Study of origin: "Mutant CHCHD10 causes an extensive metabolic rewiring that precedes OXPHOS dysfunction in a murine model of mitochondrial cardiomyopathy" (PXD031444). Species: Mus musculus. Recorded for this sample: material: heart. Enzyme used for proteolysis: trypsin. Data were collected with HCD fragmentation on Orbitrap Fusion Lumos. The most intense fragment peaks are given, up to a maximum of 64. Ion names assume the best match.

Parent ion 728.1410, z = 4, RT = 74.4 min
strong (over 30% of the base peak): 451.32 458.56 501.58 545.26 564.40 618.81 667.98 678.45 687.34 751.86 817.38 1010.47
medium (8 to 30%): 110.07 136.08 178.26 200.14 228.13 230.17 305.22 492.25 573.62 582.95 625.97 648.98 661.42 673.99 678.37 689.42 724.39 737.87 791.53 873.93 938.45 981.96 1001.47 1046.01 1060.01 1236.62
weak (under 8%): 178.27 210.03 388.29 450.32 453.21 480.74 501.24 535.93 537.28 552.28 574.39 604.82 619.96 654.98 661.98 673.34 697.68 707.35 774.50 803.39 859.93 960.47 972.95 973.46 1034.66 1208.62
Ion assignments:
110.07,Imm-H
136.08,Imm-Y
200.14,IN-CO internal
228.13,IN internal
305.22,tag ion
451.32,y1+
458.56,b9+++
480.74,b6++
501.58,b10+++
537.28,b7++
545.26,b11+++
564.40,y2+
582.95,b12+++
618.81,b8++
625.97,b13+++
654.98,b14+++
661.42,y3-NH3+
673.99,b15+++
678.45,y3+
687.34,b9++
751.86,b10++
774.50,y4-NH3+
791.53,y4+
817.38,b11++
873.93,b12++
938.45,b13++
960.47,b6+
972.95,b14-H2O++
973.46,b14-H2O++ 13C
981.96,b14++
1001.47,b15-H2O++
1010.47,b15++
1034.66,y7+
1060.01,b16++
1208.62,a8+
1236.62,b8+
Top hit: [TMTpro]-TREGN[Ammonia-loss]DLYHEMIESGVINLK[TMTpro]
Match probability: 70%
Not ruled out: something else, 30%
Precursor neutral mass: 2908.535 Da